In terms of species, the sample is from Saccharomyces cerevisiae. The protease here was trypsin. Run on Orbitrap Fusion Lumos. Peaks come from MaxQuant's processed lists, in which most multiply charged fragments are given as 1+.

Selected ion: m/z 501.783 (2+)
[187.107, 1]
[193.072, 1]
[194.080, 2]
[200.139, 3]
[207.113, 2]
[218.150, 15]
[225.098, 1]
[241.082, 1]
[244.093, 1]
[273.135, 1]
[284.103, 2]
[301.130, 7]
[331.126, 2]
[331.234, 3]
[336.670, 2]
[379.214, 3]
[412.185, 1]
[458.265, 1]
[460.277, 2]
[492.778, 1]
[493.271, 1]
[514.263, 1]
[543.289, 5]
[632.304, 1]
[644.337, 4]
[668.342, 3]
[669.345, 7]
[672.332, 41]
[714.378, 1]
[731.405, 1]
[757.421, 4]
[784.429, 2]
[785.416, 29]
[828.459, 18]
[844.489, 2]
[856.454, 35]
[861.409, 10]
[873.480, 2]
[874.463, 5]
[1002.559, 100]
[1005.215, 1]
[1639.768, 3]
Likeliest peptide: SAIRDEIAK (very high, 99%)
Formula: C42H75N13O15
Calculated mass: 1001.5506 Da
Share of listed intensity explained: 82%
Bonds covered: 7 of 8
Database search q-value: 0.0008
Neutral mass: 1001.551 Da
What each peak is: 218.15 (y(2)); 331.23 (y(3)); 460.28 (y(4)); 731.41 (y(6)); 844.49 (y(7)); 458.27 (y(8) 2+); 543.29 (b(5)); 672.33 (b(6)); 336.67 (b(6) 2+); 785.42 (b(7)); 856.45 (b(8)); 200.14 (y(2)-H2O); 714.38 (y(6)-NH3); 644.34 (a(6)); 757.42 (a(7)); 828.46 (a(8)); 492.78 (parent-H2O 2+); 493.27 (parent-NH3 2+); 1002.56 (parent); 514.26 (int. IRDE)